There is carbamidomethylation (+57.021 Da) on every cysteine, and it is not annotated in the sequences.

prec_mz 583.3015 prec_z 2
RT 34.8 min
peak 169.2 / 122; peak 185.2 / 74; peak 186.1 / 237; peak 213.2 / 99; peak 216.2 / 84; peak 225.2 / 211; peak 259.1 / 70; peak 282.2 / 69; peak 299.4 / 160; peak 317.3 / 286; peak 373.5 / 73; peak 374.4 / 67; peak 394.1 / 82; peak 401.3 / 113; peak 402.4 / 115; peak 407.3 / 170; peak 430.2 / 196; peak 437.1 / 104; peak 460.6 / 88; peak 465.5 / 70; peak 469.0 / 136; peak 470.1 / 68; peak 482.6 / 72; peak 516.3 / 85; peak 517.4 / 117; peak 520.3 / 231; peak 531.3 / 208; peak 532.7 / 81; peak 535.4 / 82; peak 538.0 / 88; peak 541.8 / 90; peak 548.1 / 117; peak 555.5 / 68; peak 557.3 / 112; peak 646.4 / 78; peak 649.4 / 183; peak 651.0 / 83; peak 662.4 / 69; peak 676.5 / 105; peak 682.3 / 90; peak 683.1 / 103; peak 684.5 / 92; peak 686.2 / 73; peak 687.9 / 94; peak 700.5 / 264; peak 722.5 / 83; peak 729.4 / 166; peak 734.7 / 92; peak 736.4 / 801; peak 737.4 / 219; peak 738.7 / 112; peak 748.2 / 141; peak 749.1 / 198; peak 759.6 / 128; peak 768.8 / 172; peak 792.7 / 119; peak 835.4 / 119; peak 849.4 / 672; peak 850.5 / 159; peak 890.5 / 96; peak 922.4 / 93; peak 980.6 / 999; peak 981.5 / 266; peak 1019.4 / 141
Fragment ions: y3 = 407.3 | y4 = 520.3 | y5 = 649.4 | y6 = 736.4 | y7 = 849.4 | y8 = 980.6 | b2 = 186.1 | b3 = 317.3 | b4 = 430.2 | b5 = 517.4 | b6 = 646.4 | b7 = 759.6 | b8 = 890.5 | b9 = 1019.4 | b2-NH3 = 169.2 | a4 = 402.4 | y6 13C = 737.4 | y7 13C = 850.5 | y8 13C = 981.5
Putative IDs:
1. GKMLSEIMEK [almost certain, 99%]
Modified residues: none
Precursor mass error: +0.2 ppm
Share of listed intensity explained: 52%
Residues the ladder does not order: G1-K2

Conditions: The sample was prepared from Sus scrofa domesticus. The study characterises the proteomes of boar epididymal spermatozoa, ejaculated spermatozoa and seminal plasma to identify seminal plasma proteins bound to ejaculated sperm. Pooled samples from several boars were separated by SDS-PAGE into 20 gel bands each, and each band was analysed by nanoLC-MS/MS, in technical triplicate for the sperm samples. SDS protein extraction, SDS-PAGE (4-20%) cut into 20 bands, in-gel digestion, C18 zip-tip cleanup; nanoLC (PepMap C18 50 cm, 90 min gradient) on LTQ Orbitrap Velos, positive DDA top-20 CID. The sample: strain: Pietrain; material: epididymal spermatozoa; health: mature fertile; fraction: gel band 14; extract: SDS extraction, SDS-PAGE in-gel tryptic digest. enzyme=trypsin. Setup: LTQ Orbitrap Velos, CID. Fragment tolerance: 0.5 m/z.